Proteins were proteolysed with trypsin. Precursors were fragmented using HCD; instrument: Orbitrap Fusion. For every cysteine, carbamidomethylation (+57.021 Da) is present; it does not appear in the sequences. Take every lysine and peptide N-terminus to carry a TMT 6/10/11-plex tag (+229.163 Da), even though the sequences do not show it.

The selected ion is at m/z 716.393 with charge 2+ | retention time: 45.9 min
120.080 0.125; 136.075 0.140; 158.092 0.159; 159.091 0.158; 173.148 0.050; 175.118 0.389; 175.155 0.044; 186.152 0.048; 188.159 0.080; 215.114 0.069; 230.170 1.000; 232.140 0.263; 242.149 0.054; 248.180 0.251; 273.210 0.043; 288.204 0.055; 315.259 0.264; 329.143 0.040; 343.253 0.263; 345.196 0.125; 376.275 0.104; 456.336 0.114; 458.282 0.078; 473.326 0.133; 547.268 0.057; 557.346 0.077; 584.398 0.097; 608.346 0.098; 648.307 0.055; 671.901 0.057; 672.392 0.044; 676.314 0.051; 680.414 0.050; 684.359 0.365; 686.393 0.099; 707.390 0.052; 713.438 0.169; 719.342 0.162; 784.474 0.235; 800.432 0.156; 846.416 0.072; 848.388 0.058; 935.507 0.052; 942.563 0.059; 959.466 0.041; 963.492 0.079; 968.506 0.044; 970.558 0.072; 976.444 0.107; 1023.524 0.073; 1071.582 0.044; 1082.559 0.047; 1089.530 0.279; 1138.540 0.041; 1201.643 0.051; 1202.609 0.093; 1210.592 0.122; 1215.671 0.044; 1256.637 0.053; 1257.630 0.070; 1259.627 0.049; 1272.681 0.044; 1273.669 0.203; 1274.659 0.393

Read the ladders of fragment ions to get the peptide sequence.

The neutral mass of the precursor (m/z 716.393, 2+) is 1430.771 Da.

From a start of water plus a proton (19.018), the y ions read from the C-terminal end:
y1 175.118: +156.100 = R
y2 232.140: +57.022 = G
y? 648.307: +416.167 = residues left unassigned
y? 719.342: +71.035 = A
y? 848.388: +129.046 = E
y? 976.444: +128.056 = Q
y? 1089.530: +113.086 = L/I
The last y ion falls 342.25 short of MH+, which corresponds to L/I with the terminal +229.16

Starting from a proton (1.007), the b series reads from the N-terminus:
b1 343.253: +342.246 = L/I with the terminal +229.16
b2 456.336: +113.083 = L/I
b3 584.398: +128.062 = Q
b4 713.438: +129.040 = E
b5 784.474: +71.036 = A
b6 970.558: +186.084 = W

Joining the ladders at b 970.558 and y 232.140: 230.09 = possibly E + T (order not shown)

Together the steps give LLQEAW<230.09>GR, with each open stretch written as its mass. Mass does not tell L from I, so L stands for either.

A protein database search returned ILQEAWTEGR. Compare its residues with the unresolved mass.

The gap of 230.09 is TE, calculated 230.090.
The peptide's calculated mass is 1430.772 Da.

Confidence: high
Fragment assignments: 158.09 = y1-17, 159.09 = W immonium, 175.12 = y1, 215.11 = y2-17, 230.17 = tag ion, 232.14 = y2, 315.26 = a1, 329.14 = int. QEA, 343.25 = b1, 456.34 = b2, 584.40 = b3, 648.31 = y5, 707.39 = precursor-18^2, 713.44 = b4, 719.34 = y6, 784.47 = b5, 848.39 = y7, 942.56 = a6, 970.56 = b6, 976.44 = y8, 1089.53 = y9